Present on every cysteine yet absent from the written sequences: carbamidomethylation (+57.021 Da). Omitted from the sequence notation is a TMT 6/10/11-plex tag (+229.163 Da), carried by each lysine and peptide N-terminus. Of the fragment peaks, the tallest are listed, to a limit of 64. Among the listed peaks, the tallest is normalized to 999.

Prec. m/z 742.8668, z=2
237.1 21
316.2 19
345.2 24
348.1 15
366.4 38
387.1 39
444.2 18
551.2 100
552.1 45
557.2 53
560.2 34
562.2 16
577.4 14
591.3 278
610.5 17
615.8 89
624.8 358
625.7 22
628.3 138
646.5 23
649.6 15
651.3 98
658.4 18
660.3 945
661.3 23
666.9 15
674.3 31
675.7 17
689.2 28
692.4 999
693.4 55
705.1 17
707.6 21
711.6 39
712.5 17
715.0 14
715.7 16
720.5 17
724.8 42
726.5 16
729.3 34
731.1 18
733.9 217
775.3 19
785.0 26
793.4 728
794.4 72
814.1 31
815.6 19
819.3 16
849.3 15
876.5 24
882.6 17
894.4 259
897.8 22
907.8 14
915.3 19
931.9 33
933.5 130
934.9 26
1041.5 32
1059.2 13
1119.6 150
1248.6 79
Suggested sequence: DVFTPGSWEAF [99%]
PTMs: only the fixed ones | Chemical formula: C68[13C]4H98N13[15N]O20 | Calculated mass: 1483.7186 Da | Precursor error: +0.3 ppm | Protein: Tuftelin-interacting protein 11 (TFIP11, Q9UBB9) | Residues: 597-607 | Organism: Homo sapiens | Neutral mass: 1483.719 Da | Residues the ladder does not order: P5-S7, A10-F11
Assignments:
237.1 21 y2
316.2 19 ?
345.2 24 b1
348.1 15 ?
366.4 38 ?
387.1 39 ?
444.2 18 ?
551.2 100 ?
552.1 45 ?
557.2 53 ?
560.2 34 ?
562.2 16 ?
577.4 14 ?
591.3 278 b3
610.5 17 ?
615.8 89 ?
624.8 358 ?
625.7 22 ?
628.3 138 ?
646.5 23 ?
649.6 15 ?
651.3 98 ?
658.4 18 ?
660.3 945 ?
661.3 23 ?
666.9 15 ?
674.3 31 b4-H2O
675.7 17 ?
689.2 28 ?
692.4 999 b4
693.4 55 b4 M+1
705.1 17 ?
707.6 21 ?
711.6 39 ?
712.5 17 ?
715.0 14 ?
715.7 16 ?
720.5 17 ?
724.8 42 ?
726.5 16 ?
729.3 34 ?
731.1 18 ?
733.9 217 prec-H2O²⁺
775.3 19 ?
785.0 26 ?
793.4 728 y7
794.4 72 y7 M+1
814.1 31 ?
815.6 19 ?
819.3 16 ?
849.3 15 ?
876.5 24 y8-H2O
882.6 17 ?
894.4 259 y8
897.8 22 ?
907.8 14 ?
915.3 19 ?
931.9 33 ?
933.5 130 b7
934.9 26 ?
1041.5 32 y9
1059.2 13 ?
1119.6 150 b8
1248.6 79 b9

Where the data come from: The material is from Homo sapiens. Conditions of this sample: fraction: 5. Enzyme used for proteolysis: trypsin. Instrument = Orbitrap Fusion Lumos; fragmentation = CID. Fragment m/z values are accurate only to about 0.5.